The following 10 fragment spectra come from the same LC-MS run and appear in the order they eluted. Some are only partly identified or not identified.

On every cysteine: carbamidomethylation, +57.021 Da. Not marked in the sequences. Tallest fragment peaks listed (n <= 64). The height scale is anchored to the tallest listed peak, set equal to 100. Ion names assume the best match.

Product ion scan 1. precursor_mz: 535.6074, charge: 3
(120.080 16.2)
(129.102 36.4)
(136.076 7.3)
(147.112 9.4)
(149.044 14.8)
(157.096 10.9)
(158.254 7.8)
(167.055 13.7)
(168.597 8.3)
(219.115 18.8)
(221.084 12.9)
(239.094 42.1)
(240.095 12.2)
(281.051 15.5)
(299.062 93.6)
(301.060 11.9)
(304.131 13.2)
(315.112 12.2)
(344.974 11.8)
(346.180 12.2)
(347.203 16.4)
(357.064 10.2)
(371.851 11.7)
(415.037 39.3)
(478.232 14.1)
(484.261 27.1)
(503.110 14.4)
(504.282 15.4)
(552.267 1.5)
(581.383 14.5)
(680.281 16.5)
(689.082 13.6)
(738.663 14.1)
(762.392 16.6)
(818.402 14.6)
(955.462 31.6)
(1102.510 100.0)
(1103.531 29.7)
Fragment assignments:
y3 +TAR 347.203
y4 +H 484.261
y8 955.462
y8^2 478.232
y9 +F 1102.510
b2 +GV 157.096
b3 +M(ox) 304.131
a2 129.102
int VM(ox)V 346.180
imm F 120.080
Call: GVM(ox)VVFNDEIHTAR picked at isotope +1, uncertain

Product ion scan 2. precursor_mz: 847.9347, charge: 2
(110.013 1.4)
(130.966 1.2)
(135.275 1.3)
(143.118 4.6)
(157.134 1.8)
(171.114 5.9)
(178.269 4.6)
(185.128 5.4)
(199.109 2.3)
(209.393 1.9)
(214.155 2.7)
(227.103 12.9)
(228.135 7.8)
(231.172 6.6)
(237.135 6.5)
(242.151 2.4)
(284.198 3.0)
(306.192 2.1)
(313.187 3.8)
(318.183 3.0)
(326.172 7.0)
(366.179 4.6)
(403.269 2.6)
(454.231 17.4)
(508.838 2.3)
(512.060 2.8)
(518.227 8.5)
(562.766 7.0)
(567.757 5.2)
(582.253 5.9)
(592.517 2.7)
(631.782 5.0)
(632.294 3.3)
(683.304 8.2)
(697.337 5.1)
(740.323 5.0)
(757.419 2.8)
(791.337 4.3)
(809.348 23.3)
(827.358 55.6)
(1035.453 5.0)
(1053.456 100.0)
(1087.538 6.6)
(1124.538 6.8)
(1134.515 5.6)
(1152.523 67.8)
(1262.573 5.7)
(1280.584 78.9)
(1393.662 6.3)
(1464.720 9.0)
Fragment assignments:
y2 +VL 231.172
b2 +VH 237.135
b3 +E 366.179
b5 +TD 582.253
b6 +T 683.304
b7 +G 740.323
b8 +S 827.358
b10 +PE 1053.456
b11 +V 1152.523
b12 +Q 1280.584
b13 +I 1393.662
b13^2 697.337
y3-H2O 284.198
b8-H2O 809.348
b10-H2O 1035.453
b10-H2O^2 518.227
b11-H2O 1134.515
b11-H2O^2 567.757
b12-H2O 1262.573
int AV-CO 143.118
int IA-CO 157.134
int AV 171.114
int IA 185.128
int PE-CO 199.109
int QI-CO 214.155
int PE 227.103
int VQ 228.135
int QI 242.151
int QIA 313.187
int PEV 326.172
int PEVQ 454.231
Call: VHETDTGSPEVQIAVL, secure
Mods: none; Molecular formula: C73H119N19O27; Intensity explained: 87%; Protein match: Small ribosomal subunit protein uS15 (rpsO, Q99UJ9); Location: 17-32

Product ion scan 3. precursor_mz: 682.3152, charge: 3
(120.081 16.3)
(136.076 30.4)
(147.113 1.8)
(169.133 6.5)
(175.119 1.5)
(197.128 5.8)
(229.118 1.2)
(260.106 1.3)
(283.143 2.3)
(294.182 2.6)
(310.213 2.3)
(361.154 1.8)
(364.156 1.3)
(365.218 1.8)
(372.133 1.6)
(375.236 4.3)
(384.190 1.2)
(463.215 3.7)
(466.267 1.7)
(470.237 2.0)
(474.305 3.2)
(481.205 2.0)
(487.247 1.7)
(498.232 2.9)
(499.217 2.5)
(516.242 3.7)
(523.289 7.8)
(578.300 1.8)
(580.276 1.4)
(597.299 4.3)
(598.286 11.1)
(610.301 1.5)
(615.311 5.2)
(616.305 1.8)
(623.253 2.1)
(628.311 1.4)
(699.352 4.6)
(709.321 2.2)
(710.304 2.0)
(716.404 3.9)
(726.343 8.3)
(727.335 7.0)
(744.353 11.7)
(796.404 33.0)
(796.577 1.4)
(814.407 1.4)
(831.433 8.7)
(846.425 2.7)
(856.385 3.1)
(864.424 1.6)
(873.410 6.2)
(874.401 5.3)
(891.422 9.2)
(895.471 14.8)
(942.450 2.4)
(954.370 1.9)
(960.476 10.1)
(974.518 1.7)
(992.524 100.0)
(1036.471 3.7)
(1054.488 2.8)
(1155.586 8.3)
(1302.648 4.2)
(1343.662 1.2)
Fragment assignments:
y1 +R 175.119
y3 +TV 375.236
y4 +V 474.305
y6 +NQ 716.404
y7 +D 831.433
y8 +E 960.476
b2 +CV 260.106
b3 +T 361.154
b5 +FD 623.253
y7-NH3 814.407
b8-H2O 954.370
imm F 120.081
Call: CVTFDFDSLEDNQVTVR, probable
Mods: only the fixed ones; Molecular formula: C87H133N23O32S; Intensity explained: 14%; Protein match: Glycine--tRNA ligase (glyQS, P67034); Location: 422-438

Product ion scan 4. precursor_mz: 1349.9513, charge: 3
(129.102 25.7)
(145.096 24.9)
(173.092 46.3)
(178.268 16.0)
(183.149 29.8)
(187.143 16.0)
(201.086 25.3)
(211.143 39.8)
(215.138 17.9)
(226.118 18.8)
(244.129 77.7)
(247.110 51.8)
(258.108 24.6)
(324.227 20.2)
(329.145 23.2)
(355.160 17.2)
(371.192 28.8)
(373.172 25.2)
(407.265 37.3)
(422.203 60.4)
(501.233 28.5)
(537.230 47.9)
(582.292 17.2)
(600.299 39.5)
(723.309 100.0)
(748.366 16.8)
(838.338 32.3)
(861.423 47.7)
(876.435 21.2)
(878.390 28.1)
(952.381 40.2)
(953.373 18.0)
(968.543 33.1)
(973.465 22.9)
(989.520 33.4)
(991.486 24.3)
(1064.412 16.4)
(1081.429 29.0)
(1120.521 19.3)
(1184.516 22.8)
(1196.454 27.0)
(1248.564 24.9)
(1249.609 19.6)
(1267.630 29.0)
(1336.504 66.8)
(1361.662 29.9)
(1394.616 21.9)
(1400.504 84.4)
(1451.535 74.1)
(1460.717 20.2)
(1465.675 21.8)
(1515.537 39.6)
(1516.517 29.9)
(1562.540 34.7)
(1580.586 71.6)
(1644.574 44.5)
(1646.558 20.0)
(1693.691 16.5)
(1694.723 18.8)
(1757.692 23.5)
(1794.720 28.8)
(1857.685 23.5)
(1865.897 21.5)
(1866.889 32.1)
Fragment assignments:
y3 +GW(diox)K 422.203
y4 +D 537.230
y5 +W 723.309
y6 +D 838.338
y7 +N 952.381
y8 +E 1081.429
y9 +D 1196.454
y11 +GM(ox) 1400.504
y12 +D 1515.537
y13 +E 1644.574
b2 +TA 173.092
b3 +A 244.129
b4 +E 373.172
b5 +Q 501.233
b6 +V 600.299
b8 +DY 878.390
b9 +L 991.486
b10 +E 1120.521
b11 +Q 1248.564
b12 +L 1361.662
b13 +V 1460.717
b16 +DKY 1866.889
y1-H2O 129.102
y11-CH4SO 1336.504
y12-CH4SO 1451.535
y13-CH4SO 1580.586
y15-CH4SO 1794.720
b3-H2O 226.118
b4-H2O 355.160
b6-H2O 582.292
b9-H2O 973.465
a2 145.096
int PI-CO 183.149
int IT-CO 187.143
int AE 201.086
int PI 211.143
int IT 215.138
int EQ 258.108
int PII 324.227
int AEQ 329.145
int LEQ 371.192
Call: TAAEQVDYLEQLVDKYPIITIEDGM(ox)DENDWDGW(diox)K, probable
Mods: oxidation on M25 and dioxidation on W33; Molecular formula: C178H263N41O65S; Intensity explained: 72%

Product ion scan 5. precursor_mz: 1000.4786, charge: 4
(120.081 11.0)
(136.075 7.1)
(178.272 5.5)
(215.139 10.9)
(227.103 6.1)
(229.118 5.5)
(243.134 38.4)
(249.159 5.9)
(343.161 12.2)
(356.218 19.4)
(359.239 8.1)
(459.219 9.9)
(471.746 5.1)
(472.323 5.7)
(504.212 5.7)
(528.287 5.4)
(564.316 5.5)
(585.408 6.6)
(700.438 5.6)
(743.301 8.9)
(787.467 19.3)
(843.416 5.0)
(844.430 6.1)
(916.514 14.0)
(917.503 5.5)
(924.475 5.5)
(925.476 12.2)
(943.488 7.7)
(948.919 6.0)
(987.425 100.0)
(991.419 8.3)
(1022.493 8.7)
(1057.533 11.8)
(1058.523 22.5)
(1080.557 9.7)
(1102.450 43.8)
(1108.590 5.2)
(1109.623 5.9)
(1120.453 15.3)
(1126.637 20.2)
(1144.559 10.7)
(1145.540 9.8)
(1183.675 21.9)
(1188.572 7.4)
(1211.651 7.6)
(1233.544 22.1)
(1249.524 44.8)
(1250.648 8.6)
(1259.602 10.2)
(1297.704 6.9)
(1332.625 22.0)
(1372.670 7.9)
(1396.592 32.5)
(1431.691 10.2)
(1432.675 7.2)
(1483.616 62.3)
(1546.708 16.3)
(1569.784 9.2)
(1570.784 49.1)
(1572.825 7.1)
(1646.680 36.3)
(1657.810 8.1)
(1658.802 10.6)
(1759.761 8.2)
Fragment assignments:
y3 +LAR 359.239
y4 +L 472.323
y5 +L 585.408
y6 +D 700.438
y7 +S 787.467
y8 +E 916.514
y10 +PL 1126.637
y11 +G 1183.675
y12 +N 1297.704
y10-NH3 1109.623
b5-H2O 528.287
imm F 120.081
imm Y 136.075
Call: FVDAIQDEWNM(ox)VDPEFPNYESGTNGPLESDLLLAR picked at isotope +1, favoured / FVDAIQDEW(ox)NMVDPEFPNYESGTNGPLESDLLLAR picked at isotope +1, outside chance / FVDAIQDEWN(deam)M(ox)VDPEFPNYESGTNGPLESDLLLAR, outside chance / FVDAIQDEWNM(ox)VDPEFPN(deam)YESGTNGPLESDLLLAR, outside chance

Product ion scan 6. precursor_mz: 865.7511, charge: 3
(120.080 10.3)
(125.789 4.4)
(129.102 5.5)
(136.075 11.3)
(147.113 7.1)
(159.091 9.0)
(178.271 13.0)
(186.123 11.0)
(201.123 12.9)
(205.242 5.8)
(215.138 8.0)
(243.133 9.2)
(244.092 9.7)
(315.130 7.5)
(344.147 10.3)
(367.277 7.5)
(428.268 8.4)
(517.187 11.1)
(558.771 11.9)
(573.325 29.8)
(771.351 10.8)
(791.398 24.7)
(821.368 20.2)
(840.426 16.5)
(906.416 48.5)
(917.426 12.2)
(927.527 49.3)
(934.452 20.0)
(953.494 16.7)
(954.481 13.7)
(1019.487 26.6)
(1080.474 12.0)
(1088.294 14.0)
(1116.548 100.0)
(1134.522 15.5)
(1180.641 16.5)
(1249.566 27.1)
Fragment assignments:
y1 +K 147.113
y5 573.325
y6 +W(diox) 791.398
y7 +D 906.416
y8 +L 1019.487
y9 +D 1134.522
y10 +D 1249.566
b2 +IT 215.138
b7 821.368
b8 +L 934.452
y1-H2O 129.102
y9-H2O^2 558.771
b8-NH3 917.426
int SL 201.123
int DQ 244.092
int ADQ 315.130
int DLD 344.147
imm Y 136.075
imm W 159.091
Call: ITEYADQLLADLDDLDW(diox)PESLK, uncertain

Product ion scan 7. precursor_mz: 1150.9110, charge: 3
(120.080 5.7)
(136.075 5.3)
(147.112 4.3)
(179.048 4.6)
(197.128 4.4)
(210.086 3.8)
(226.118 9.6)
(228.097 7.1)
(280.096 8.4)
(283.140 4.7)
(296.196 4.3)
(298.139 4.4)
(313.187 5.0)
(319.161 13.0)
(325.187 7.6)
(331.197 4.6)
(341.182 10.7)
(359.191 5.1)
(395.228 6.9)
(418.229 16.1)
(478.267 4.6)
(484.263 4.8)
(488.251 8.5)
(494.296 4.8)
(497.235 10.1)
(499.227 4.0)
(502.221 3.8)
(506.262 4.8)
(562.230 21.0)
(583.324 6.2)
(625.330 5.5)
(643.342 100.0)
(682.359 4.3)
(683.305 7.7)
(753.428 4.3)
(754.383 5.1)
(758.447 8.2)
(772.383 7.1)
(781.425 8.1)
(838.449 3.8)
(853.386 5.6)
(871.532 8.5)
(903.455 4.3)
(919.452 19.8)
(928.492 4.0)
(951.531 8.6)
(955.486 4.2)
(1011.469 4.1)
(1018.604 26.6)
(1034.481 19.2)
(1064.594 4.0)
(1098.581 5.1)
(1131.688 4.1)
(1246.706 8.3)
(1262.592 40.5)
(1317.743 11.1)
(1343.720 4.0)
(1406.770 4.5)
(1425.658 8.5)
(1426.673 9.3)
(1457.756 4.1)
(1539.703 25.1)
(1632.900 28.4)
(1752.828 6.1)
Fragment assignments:
y1 +K 147.112
y3 +GD 319.161
y4 +V 418.229
y6 +PQ 643.342
y7 +E 772.383
y8 +F 919.452
y9 +D 1034.481
y11 +LN(deam) 1262.592
y12 +Y 1425.658
y13 +N 1539.703
y15 +NV 1752.828
b4 359.191
b5 +F 506.262
b14 1343.720
y6-H2O 625.330
y7-H2O 754.383
b3-H2O 228.097
b4-H2O 341.182
b5-H2O 488.251
a4 331.197
a5 478.267
int PV 197.128
int PQ 226.118
int PVV 296.196
int PQV 325.187
int PTPV 395.228
int PVVGM 484.263
int PTPVV 494.296
int PQVGD 497.235
int PVVGMV 583.324
imm F 120.080
imm Y 136.075
y12 13C 1426.673
Call: GTSIFPTPVVGMVGLIENVNYLN(deam)DFEPQVGDK, probable
Mods: deamidation on N23; Molecular formula: C156H240N36O50S; Intensity explained: 63%; Protein match: Phosphoribosylformylglycinamidine synthase subunit PurL (purL, P65900); Location: 542-573

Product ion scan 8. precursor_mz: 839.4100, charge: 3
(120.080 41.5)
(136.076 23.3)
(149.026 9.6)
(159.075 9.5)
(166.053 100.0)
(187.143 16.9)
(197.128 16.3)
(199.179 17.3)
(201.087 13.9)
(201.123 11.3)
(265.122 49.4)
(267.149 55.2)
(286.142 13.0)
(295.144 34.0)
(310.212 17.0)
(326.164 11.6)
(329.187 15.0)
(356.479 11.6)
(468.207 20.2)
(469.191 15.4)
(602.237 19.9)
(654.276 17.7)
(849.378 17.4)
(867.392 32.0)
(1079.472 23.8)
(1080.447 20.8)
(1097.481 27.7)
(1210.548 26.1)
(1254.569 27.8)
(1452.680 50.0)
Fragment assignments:
y1 +M(ox) 166.053
y2 +V 265.122
b2 +FF 295.144
b5 +ETE 654.276
b7 +NV 867.392
b9 +ET 1097.481
b10 +L 1210.548
y2-CH4SO 201.123
b7-H2O 849.378
b9-H2O 1079.472
b9-NH3 1080.447
a2 267.149
int TG 159.075
int AE 201.087
int GDL 286.142
imm F 120.080
Call: FFETENVETLLTLTGAEAGDLVM(ox), probable
Mods: oxidation on M23; Molecular formula: C111H174N24O40S; Intensity explained: 64%; Protein match: Aspartate--tRNA ligase (aspS, P67014); Location: 373-395

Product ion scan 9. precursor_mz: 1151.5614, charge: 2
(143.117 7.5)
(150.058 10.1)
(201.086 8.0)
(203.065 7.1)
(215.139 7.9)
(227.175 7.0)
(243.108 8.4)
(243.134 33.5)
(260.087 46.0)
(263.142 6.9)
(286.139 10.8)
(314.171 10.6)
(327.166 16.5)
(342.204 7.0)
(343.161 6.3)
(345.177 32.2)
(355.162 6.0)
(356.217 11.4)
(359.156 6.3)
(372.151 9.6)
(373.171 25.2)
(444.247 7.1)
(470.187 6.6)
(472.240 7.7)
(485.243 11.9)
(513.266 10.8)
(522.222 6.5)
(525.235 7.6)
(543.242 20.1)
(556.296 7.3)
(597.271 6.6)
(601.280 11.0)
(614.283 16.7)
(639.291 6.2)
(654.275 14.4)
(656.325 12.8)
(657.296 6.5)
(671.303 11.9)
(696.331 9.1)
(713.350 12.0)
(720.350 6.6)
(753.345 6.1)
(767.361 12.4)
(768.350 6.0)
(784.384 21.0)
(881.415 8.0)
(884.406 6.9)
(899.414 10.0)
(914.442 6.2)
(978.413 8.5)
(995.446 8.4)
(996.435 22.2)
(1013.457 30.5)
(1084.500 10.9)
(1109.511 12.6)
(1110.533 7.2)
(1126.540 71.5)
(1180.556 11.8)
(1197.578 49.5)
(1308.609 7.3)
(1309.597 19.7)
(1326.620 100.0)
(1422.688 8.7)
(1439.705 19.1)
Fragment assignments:
y1 +M 150.058
y2 +L 263.142
y5 +SDG 522.222
b2 +IE 243.134
b4 +NQ 485.243
b5 +E 614.283
b6 +G 671.303
b7 +I 784.384
b8 +D 899.414
b9 +N 1013.457
b10 +I 1126.540
b11 +A 1197.578
b12 +E 1326.620
b13 +I 1439.705
b6-NH3 654.275
b7-NH3 767.361
b9-H2O 995.446
b9-NH3 996.435
b10-NH3 1109.511
b11-NH3 1180.556
b12-H2O 1308.609
b12-NH3 1309.597
b13-NH3 1422.688
a2 215.139
int AE 201.086
int SD 203.065
int IL 227.175
int NQ 243.108
int SDG 260.087
int GID 286.139
int IAE 314.171
int LEV 342.204
int IDN 343.161
int EIL 356.217
int VSDG 359.156
int ENQ 372.151
int SDGL 373.171
Call: IENQEGIDNIAEILEVSDGLM, secure
Mods: none; Molecular formula: C97H160N24O38S; Intensity explained: 73%; Protein match: Pyruvate kinase (pyk, Q99TG5); Location: 220-240

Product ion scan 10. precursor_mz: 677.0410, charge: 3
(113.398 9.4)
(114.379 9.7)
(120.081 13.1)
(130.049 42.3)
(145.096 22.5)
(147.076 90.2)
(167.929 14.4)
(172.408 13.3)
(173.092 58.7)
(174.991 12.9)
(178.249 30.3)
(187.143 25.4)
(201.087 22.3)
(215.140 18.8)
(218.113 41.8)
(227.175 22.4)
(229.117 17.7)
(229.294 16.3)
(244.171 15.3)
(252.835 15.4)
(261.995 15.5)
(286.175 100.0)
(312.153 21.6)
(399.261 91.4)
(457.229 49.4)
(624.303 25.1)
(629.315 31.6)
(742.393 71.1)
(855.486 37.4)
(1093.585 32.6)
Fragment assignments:
y1 +Q 147.076
y2 +A 218.113
b2 +TA 173.092
b3 +I 286.175
b4 +I 399.261
b7 +IDD 742.393
b8 +I 855.486
y1-NH3 130.049
y2-NH3 201.087
a2 145.096
int TI-CO 187.143
int TI 215.140
int II 227.175
int ID 229.117
int IIDD 457.229
Call: TAIIIDDIIDTAGTITLAAQ, probable
Mods: none; Molecular formula: C89H153N21O32; Intensity explained: 72%; Protein match: Ribose-phosphate pyrophosphokinase (prs, P65236); Location: 223-242

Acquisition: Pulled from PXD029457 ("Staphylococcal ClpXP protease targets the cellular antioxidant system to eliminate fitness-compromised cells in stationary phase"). Species sampled: Staphylococcus aureus. 100 µg protein reduced (DTT), alkylated (iodoacetamide), trypsin digested, C18 cleaned; 500 ng on 50 cm PepMap C18 nanoLC, 155 min gradient; Orbitrap Fusion Lumos DDA, HCD, MS1 120k, MS2 30k. Proteins were subjected to digestion with trypsin. The instrument was Orbitrap Fusion Lumos.